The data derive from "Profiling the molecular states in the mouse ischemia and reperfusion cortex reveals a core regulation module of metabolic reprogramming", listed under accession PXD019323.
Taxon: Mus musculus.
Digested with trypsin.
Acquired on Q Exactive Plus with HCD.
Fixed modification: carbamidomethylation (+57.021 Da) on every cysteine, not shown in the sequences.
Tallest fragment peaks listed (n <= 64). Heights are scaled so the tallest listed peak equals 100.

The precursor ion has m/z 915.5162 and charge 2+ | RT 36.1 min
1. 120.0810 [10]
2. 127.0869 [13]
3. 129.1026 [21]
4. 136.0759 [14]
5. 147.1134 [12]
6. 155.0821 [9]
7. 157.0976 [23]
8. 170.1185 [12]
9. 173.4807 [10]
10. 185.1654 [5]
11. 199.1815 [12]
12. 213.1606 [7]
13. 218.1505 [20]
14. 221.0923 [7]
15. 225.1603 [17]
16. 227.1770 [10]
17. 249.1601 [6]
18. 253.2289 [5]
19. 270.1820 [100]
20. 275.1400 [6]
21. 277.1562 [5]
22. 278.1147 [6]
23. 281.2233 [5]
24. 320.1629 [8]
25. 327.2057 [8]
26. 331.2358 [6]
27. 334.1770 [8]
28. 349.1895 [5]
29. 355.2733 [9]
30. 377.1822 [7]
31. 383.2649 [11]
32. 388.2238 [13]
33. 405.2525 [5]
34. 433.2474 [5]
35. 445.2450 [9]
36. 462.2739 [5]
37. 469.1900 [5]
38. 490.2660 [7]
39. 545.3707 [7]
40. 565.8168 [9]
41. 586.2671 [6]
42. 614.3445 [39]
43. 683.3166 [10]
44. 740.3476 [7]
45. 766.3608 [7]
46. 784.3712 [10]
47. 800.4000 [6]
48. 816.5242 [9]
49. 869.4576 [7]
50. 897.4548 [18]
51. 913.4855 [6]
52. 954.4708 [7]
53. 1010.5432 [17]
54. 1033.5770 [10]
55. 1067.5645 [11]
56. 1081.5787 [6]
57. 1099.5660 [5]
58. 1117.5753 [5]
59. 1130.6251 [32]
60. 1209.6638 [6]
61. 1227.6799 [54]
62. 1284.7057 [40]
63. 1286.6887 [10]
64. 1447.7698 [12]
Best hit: GVLLYGPPGCGK[+86.0368]TLIAK - 0.90
Modifications: hydroxyisobutyrylation on K12; Theoretical neutral mass: 1829.0121 Da; Mass error: +3.1 ppm; Backbone bonds with an ion: 12 of 16; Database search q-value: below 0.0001; Protein match: Outer mitochondrial transmembrane helix translocase (Atad1, Q9D5T0); Organism: Mus musculus; Neutral mass: 1829.018 Da; Order not shown by the fragments: G1-V2, G9-C10, G11-K12, T13-L14
Matched peaks:
  127.0869 internal GP-CO
  129.1026 a2
  136.0759 Imm-Y
  147.1134 y1
  155.0821 internal GP
  157.0976 b2
  185.1654 internal VL-CO
  199.1815 internal LL-CO
  213.1606 internal VL
  218.1505 y2
  221.0923 internal YG
  227.1770 internal LL
  249.1601 internal LY-CO
  270.1820 b3
  277.1562 internal LY
  331.2358 y3
  334.1770 internal LYG
  355.2733 a4
  383.2649 b4
  469.1900 internal PPGCG
  545.3707 y5
  565.8168 y10++
  586.2671 internal PGCGK[+86.0368]
  614.3445 y11++
  683.3166 internal PPGCGK[+86.0368]
  816.5242 y7
  1033.5770 y9
  1130.6251 y10
  1209.6638 y11-H2O
  1227.6799 y11
  1284.7057 y12
  1447.7698 y13